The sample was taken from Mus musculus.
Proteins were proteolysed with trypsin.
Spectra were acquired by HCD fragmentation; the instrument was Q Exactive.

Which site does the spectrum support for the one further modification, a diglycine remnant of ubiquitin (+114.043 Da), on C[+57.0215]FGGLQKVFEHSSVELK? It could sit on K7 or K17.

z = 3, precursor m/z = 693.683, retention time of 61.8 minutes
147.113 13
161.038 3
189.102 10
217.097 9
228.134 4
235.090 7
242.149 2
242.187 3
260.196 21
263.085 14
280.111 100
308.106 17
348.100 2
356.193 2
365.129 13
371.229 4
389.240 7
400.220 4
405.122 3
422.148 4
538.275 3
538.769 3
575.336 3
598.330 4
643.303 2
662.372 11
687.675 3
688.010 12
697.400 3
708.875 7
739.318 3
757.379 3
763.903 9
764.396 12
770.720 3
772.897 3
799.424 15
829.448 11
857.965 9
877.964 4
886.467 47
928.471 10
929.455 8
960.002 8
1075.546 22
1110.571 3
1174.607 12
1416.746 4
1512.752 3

A fit to y2 at 260.196, y7 at 799.424 and y9 at 1075.546 is obtained with K7 and not with K17. K7 bears the modification, and the peptide is C[+57.0215]FGGLQK[+114.0429]VFEHSSVELK.

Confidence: near certain, 99%
Peak assignments: y1 147.113 | internal-GGL 228.134 | internal-LQ 242.149 | y2-H2O 242.187 | y2 260.196 | a2 280.111 | b2 308.106 | internal-GGLQ 356.193 | b3 365.129 | y3-H2O 371.229 | y3 389.240 | y7^2 400.220 | b4 422.148 | y9^2 538.275 | y5 575.336 | y6 662.372 | precursor-H2O^3 687.675 | precursor-NH3^3 688.010 | y11^2 708.875 | y12-H2O^2 763.903 | y12-NH3^2 764.396 | y12^2 772.897 | y7 799.424 | y13^2 829.448 | y14^2 857.965 | y15-NH3^2 877.964 | y15^2 886.467 | y8 928.471 | y16^2 960.002 | y9 1075.546 | y10 1174.607 | y11 1416.746